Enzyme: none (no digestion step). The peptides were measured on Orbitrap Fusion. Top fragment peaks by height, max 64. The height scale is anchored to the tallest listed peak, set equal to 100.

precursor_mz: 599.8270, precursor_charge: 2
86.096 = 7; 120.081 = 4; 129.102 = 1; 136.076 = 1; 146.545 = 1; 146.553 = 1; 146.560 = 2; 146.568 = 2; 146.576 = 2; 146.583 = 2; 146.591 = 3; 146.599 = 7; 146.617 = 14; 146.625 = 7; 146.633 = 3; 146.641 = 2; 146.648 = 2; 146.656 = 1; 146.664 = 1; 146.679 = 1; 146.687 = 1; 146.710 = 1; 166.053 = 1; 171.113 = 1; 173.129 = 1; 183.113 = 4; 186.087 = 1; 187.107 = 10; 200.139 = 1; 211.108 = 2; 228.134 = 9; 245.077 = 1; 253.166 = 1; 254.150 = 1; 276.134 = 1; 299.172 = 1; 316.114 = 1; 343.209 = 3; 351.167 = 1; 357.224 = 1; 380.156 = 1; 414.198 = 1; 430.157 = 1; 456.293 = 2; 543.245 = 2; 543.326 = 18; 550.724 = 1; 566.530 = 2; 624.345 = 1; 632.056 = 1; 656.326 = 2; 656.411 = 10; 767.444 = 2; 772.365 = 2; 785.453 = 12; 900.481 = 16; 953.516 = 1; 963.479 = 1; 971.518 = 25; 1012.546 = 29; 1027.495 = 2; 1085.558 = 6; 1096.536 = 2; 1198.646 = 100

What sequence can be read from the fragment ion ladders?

The precursor at m/z 599.8270 with charge 2+ has a neutral mass of 1197.639 Da.

Stepping through the y ions from the C-terminus, beginning from water plus a proton (19.018):
y2 187.107: +168.089 = maybe A + P; order not shown
y3 343.209: +156.102 = R
y4 456.293: +113.084 = L/I
y5 543.326: +87.033 = S
y6 656.411: +113.085 = L/I
y7 785.453: +129.042 = E
y8 900.481: +115.028 = D
y9 971.518: +71.037 = A
y10 1085.558: +114.040 = N
Remainder from the last y ion to MH+: 113.09 = L/I

In the b series, reading runs from the N-terminus and begins at a proton (1.007):
b2 228.134: +227.127 = maybe A + R, or L/I + N, or Q + V; order not shown
b3 299.172: +71.038 = A
b4 414.198: +115.026 = D
b5 543.245: +129.047 = E
b6 656.326: +113.081 = L/I
b(n) 1012.546: +356.220 = a stretch of undetermined residues
Remaining mass between the last b ion and MH+ - H2O: 168.09 = maybe A + P; order not shown

Together the steps give LNADELSLR[168.089 Da], with each open stretch written as its mass. I and L are not distinguished.

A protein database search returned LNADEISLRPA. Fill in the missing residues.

PA accounts for the 168.089 gap (calc. 168.090).
Peptide mass: 1197.635 Da (calculated).

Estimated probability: 99%
Matched peaks: y2 187.107, y3 343.209, y4 456.293, y5 543.326, y6 656.411, y7 785.453, y8 900.481, y9 971.518, y10 1085.558, b2 228.134, b3 299.172, b4 414.198, b5 543.245, b6 656.326, b9 1012.546, y7-H2O 767.444, y9-H2O 953.516, b2-NH3 211.108, a2 200.139, prec 1198.646, int(NA) 186.087, int(DE) 245.077, int(ADE) 316.114, int(SLR) 357.224, int(NADE) 430.157, Imm-L/I 86.096